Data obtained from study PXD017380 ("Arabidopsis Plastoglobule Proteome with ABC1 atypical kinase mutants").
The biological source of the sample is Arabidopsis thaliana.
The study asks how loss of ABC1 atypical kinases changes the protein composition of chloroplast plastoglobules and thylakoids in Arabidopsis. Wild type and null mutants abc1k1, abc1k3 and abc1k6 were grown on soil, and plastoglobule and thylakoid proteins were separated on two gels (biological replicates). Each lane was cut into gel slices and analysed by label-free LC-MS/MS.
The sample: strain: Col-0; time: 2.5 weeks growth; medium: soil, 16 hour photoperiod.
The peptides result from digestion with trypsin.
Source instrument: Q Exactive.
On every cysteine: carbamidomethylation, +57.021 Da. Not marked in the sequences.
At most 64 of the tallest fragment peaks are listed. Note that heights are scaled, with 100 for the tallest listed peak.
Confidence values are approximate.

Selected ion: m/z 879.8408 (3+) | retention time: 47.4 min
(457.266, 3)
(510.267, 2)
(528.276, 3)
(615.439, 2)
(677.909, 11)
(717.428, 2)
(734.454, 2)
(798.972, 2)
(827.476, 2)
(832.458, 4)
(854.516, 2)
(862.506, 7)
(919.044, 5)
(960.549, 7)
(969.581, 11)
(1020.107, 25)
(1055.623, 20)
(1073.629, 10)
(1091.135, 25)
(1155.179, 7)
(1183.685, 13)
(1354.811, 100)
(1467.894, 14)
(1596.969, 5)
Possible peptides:
  SALGQAATTLQQLPALIKDTLASGLR	99%
Modified residues: none
Chemical formula: C115H201N33O37
Theoretical neutral mass: 2636.4861 Da
Precursor error: +5.5 ppm
Explained intensity: 94%
Cleavages seen: 14 of 25
Neutral mass: 2636.501 Da
Interpreted peaks:
| m/z | ion |
|---|---|
| 717.428 | y7 |
| 832.458 | y8 |
| 960.549 | y9 |
| 1073.629 | y10 |
| 1354.811 | y13 |
| 677.909 | y13++ |
| 1467.894 | y14 |
| 734.454 | y14++ |
| 862.506 | y16++ |
| 919.044 | y17++ |
| 969.581 | y18++ |
| 1020.107 | y19++ |
| 1055.623 | y20++ |
| 1091.135 | y21++ |
| 1155.179 | y22++ |
| 1183.685 | y23++ |
| 528.276 | b6 |
| 510.267 | b6-H2O |